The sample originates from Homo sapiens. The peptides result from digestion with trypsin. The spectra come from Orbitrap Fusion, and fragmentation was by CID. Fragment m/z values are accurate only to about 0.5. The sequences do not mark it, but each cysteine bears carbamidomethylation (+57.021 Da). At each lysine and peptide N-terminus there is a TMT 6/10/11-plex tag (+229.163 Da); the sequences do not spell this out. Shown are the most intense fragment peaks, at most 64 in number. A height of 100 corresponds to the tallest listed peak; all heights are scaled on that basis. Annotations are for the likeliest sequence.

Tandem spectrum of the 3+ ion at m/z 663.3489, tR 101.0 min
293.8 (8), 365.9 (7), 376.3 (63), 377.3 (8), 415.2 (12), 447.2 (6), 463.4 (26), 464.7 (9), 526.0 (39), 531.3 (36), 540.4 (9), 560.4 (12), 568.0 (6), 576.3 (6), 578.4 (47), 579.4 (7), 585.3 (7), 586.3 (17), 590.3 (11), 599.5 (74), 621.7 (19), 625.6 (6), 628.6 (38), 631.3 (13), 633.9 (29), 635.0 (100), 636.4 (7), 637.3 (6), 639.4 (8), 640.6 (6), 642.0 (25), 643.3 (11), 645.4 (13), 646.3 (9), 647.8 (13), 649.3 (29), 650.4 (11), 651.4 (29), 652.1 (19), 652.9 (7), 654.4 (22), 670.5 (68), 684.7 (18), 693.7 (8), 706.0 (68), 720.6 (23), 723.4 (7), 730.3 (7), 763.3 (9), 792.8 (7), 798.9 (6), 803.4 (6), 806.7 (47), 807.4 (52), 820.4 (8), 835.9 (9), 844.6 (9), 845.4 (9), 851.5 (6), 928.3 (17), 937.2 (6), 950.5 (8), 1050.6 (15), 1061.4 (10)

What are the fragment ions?
376.3 y1 +K, 463.4 y2 +S, 578.4 y3 +D, 649.3 y4 +A, 851.5 y14^2+, 531.3 b3 +GED, 1050.6 b8, 526.0 b8^2+, 599.5 b9^2+ +F, 635.0 b10^2+ +A, 670.5 b11^2+ +A, 706.0 b12^2+ +A, 763.3 b13^2+ +D, 806.7 b14^2+ +S, 560.4 y3-H2O, 590.3 b9-H2O^2+, 720.6 y5 or y12-H2O^2+, 377.3 y1 isotope, 579.4 y3 isotope, 650.4 y4 isotope

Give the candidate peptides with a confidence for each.
GEDPPPDIFAAADSK (confident)